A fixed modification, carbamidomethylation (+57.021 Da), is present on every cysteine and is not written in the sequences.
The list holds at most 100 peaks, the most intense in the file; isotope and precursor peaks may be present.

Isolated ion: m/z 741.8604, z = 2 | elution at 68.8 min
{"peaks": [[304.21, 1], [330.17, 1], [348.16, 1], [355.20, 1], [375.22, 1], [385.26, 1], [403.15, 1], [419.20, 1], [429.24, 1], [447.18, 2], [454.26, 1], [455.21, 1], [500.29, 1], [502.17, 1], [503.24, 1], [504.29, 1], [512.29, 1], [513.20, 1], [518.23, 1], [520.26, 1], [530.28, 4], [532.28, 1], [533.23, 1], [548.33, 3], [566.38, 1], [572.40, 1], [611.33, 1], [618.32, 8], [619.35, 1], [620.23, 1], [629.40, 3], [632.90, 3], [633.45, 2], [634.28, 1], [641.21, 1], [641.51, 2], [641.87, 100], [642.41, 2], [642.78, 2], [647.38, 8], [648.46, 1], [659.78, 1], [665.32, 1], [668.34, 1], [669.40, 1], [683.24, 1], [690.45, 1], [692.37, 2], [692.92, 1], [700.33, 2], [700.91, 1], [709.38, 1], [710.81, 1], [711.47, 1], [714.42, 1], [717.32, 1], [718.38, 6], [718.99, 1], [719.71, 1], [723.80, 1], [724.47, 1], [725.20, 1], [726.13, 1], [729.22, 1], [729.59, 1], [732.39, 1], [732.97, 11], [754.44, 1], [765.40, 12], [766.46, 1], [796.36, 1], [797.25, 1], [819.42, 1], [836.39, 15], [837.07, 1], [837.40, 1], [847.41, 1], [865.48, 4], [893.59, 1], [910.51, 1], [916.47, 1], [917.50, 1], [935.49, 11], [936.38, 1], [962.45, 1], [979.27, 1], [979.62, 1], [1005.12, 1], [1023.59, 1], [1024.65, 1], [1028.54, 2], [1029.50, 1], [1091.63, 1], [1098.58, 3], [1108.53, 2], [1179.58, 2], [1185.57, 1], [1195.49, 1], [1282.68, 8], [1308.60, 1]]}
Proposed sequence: VTPSYVAFNEAER (very strong, 99%)
Elemental formula: C66H99N17O22
Monoisotopic mass: 1481.7151 Da
Share of listed intensity explained: 79%
Bonds covered: 7 of 12
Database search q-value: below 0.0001
Order taken from the database: V1-T2, P3-S4, N9-A11, E12-R13
Ions assigned: y11 2+ 641.87 | y7 836.39 | y6 765.40 | y8 935.49 | precursor-H2O 2+ 732.97 | y11 1282.68 | b6 647.38 | y5 618.32 | b7 718.38 | b8 865.48 | b5-H2O 530.28 | y9 1098.58 | b5 548.33 | y11-H2O 2+ 632.90 | b6-H2O 629.40 | b11 1179.58 | y5 isotope 619.35 | b6 isotope 648.46 | y6 isotope 766.46 | y8 isotope 936.38

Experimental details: The sample analysed here came from Prymnesium parvum. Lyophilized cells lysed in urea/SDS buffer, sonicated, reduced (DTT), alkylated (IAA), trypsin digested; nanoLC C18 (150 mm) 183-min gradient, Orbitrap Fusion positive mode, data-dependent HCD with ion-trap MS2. Recorded for this sample: strain: 12B1; material: lyophilized cell pellet; extract: tryptic peptides (urea/SDS lysate). Enzyme: trypsin. The instrument in this experiment was Orbitrap Fusion; ions were fragmented by CID. Fragment masses are of low resolution, good to about 0.5 m/z.